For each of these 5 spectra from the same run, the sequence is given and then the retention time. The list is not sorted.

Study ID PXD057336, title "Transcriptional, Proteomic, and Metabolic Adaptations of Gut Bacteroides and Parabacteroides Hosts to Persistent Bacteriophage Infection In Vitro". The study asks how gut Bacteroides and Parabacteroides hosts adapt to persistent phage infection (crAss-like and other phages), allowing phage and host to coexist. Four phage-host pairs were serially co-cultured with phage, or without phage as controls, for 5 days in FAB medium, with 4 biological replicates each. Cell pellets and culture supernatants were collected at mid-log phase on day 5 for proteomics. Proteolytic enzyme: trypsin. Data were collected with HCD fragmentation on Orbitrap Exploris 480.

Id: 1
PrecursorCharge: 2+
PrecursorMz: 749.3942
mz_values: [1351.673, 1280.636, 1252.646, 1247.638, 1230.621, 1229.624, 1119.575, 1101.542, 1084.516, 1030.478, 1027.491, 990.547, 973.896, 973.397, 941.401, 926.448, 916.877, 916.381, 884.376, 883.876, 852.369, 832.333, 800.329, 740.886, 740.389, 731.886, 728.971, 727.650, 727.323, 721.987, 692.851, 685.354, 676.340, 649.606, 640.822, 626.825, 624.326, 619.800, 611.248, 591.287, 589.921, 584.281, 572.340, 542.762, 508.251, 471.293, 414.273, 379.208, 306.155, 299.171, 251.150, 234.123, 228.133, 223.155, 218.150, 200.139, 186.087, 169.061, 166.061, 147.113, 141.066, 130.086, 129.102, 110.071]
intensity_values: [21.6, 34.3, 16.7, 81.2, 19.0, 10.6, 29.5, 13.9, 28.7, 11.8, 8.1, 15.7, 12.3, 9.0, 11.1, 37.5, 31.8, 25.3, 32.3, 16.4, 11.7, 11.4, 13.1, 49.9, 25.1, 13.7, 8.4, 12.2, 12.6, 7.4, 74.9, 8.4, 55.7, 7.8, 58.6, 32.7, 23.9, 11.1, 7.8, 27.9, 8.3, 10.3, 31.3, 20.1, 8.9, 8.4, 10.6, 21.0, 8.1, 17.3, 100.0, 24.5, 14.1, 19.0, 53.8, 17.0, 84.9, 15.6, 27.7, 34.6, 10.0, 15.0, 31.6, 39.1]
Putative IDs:
* LHQEFRDTGPVAK - near certain
Identified fragments:
b2+ 251.150
y11+ 1247.638
y12++ 692.851
b11++ 640.822
b12++ 676.340
y2+ 218.150
p-NH3++ 740.886
imm(H) 110.071
b7+ 926.448
y1+ 147.113
b11+ 1280.636
y1-H2O+ 129.102
y6+ 572.340
y10+ 1119.575
b9+ 1084.516
b10++ 591.287
p-H2O++ 740.389
y11++ 624.326
b12+ 1351.673
b3+ 379.208
b9++ 542.762
y11-NH3+ 1230.621
a2+ 223.155
y2-H2O+ 200.139
a11+ 1252.646
y1-NH3+ 130.086
y11-H2O+ 1229.624
y4+ 414.273
b4+ 508.251
y5+ 471.293
b8+ 1027.491
tR = 38.5 min

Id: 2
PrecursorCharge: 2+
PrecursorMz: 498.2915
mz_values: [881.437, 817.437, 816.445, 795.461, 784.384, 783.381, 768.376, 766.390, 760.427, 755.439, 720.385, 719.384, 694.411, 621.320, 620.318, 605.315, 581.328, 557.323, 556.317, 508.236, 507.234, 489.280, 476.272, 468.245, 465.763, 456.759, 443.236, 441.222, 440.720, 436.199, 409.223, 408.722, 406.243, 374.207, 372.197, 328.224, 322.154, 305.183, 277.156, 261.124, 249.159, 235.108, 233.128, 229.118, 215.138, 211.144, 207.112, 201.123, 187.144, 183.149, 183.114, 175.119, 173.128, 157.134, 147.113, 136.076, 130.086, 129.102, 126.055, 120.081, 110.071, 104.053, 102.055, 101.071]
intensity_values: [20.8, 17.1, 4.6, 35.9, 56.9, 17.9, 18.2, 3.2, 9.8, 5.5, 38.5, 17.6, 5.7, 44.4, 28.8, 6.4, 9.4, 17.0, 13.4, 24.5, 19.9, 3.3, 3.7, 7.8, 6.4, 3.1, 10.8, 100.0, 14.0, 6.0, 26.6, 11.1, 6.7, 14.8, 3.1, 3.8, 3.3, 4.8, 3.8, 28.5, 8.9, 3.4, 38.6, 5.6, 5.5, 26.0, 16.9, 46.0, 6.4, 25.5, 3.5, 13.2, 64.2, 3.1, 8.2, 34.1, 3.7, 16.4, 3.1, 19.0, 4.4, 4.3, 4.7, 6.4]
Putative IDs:
* TVTLLYASK - near certain
Identified fragments:
a2+ 173.128
b2+ 201.123
y7+ 795.461
imm(Y) 136.076
y1-H2O+ 129.102
y5+ 581.328
y1+ 147.113
y4+ 468.245
y6+ 694.411
y3+ 305.183
int. TLL 328.224
y1-NH3+ 130.086
b2-H2O+ 183.114
Probably mixed in: LPYLANM[+15.9949]R (2+, m/z 497.26): y1+ 175.119, b2+ 211.144, y2+ 322.154, b3+ 374.207, y3+ 436.199, y4+ 507.234, y5+ 620.318, y6+ 783.381
tR = 58.5 min

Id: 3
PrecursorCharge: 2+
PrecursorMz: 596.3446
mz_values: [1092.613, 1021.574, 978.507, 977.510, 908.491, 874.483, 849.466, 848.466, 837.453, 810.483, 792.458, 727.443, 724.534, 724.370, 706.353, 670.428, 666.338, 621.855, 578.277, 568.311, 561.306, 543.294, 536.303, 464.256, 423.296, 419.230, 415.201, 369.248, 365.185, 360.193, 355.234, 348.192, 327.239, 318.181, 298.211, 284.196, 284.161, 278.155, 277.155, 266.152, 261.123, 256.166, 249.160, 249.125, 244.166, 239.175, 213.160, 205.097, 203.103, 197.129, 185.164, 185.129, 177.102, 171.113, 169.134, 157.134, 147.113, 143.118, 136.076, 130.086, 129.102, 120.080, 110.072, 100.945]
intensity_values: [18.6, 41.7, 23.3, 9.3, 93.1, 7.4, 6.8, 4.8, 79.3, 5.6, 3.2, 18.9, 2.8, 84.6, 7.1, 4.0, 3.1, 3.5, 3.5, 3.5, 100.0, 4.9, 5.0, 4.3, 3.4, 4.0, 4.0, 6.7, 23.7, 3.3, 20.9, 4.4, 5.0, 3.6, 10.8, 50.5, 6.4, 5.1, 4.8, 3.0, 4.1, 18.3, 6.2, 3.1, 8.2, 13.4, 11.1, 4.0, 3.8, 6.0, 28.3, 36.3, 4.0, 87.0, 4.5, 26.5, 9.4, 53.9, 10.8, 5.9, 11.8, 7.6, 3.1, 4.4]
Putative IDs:
* VALALYPVSMK - near certain
Identified fragments:
y5+ 561.306
y8+ 908.491
b2+ 171.113
y6+ 724.370
y7+ 837.453
a2+ 143.118
b3+ 284.196
y9+ 1021.574
int. AL 185.129
int. AL-CO 157.134
y3+ 365.185
b4+ 355.234
y10+ 1092.613
int. ALA 256.166
y1-H2O+ 129.102
imm(Y) 136.076
int. LAL 298.211
y1+ 147.113
y6-H2O+ 706.353
int. ALAL 369.248
int. PVS 284.161
int. LY-CO 249.160
int. PV 197.129
y1-NH3+ 130.086
y2+ 278.155
a4+ 327.239
y5-H2O+ 543.294
int. LY 277.155
int. PV-CO 169.134
int. ALY 348.192
y4+ 464.256
y2-NH3+ 261.123
y7++ 419.230
int. PVSM 415.201
int. YPV 360.193
int. PVS-H2O 266.152
tR = 82.1 min

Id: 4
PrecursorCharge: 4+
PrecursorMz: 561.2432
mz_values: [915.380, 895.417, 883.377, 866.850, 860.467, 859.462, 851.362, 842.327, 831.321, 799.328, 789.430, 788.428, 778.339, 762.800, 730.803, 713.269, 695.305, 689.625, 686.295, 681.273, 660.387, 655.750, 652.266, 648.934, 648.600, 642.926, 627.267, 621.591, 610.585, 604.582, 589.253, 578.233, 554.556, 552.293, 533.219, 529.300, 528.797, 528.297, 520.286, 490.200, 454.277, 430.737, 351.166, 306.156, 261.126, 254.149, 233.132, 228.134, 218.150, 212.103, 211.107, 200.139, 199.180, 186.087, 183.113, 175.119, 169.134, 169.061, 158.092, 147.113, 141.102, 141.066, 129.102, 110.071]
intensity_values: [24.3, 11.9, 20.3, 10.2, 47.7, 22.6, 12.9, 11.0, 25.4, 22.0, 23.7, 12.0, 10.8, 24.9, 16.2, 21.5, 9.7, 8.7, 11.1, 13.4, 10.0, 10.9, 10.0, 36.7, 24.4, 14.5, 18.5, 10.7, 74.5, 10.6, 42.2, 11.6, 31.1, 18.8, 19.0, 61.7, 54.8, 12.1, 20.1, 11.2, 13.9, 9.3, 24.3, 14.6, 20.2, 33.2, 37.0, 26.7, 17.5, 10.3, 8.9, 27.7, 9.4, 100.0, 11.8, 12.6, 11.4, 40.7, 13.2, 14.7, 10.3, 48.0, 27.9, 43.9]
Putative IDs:
* ANINPAHVDSEDHM[+15.9949]ESNM[+15.9949]AK - near certain
Identified fragments:
b2+ 186.087
y16+++ 610.585
imm(H) 110.071
b2-NH3+ 169.061
y17+++ iso1 648.934
y14+++ 554.556
y1-H2O+ 129.102
y2-H2O+ 200.139
y14++ 831.321
y13++ 762.800
y17+++ 648.600
b7-NH3++ 351.166
y16++ 915.380
y14-CH4SO++ 799.328
y12++ 713.269
y16-CH4SO++ 883.377
y2+ 218.150
y13-CH4SO++ 730.803
y1+ 147.113
int. PAH 306.156
a2+ 158.092
y15+++ 578.233
y8++ 490.200
y18+++ 686.295
y7+ 842.327
y11++ 655.750
y7-CH4SO+ 778.339
y15++ 866.850
y6+ 695.305
tR = 38.0 min

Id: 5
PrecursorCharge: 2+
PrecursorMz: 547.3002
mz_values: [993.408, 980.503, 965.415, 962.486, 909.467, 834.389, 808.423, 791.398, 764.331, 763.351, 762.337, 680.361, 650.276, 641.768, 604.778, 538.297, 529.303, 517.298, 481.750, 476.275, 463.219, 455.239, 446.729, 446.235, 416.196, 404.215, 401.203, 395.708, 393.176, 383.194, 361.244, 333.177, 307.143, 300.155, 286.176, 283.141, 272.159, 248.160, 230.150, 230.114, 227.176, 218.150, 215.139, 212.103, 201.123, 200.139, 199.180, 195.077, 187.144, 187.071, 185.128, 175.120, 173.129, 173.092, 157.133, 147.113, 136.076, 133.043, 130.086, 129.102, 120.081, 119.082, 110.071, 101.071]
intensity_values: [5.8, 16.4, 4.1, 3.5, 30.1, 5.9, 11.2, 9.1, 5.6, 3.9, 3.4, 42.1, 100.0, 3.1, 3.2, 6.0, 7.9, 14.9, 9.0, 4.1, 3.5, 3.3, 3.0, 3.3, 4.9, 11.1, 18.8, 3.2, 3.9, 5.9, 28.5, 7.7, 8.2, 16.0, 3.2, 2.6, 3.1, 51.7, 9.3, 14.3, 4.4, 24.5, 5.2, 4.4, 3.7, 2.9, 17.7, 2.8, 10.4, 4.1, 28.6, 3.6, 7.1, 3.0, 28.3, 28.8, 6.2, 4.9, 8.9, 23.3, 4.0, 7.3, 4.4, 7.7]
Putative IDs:
* LATQYLADAK - near certain
Identified fragments:
y6+ 680.361
y8+ 909.467
y1+ 147.113
b2+ 185.128
a2+ 157.133
y2+ 218.150
y1-H2O+ 129.102
y9+ 980.503
int. LAD 300.155
y5+ 517.298
int. TQ 230.114
y7+ 808.423
y4+ 404.215
y7-NH3+ 791.398
y9-H2O++ 481.750
y1-NH3+ 130.086
y3+ 333.177
imm(Q) 101.071
imm(Y) 136.076
p-H2O++ 538.297
int. TQ-H2O 212.103
int. AD 187.071
int. TQY 393.176
y2-NH3+ 201.123
y9-H2O+ 962.486
int. YLAD 463.219
y8-H2O++ 446.235
y8++ 455.239
b3+ 286.176
y7-H2O++ 395.708
y8-NH3++ 446.729
int. AT 173.092
y2-H2O+ 200.139
tR = 50.9 min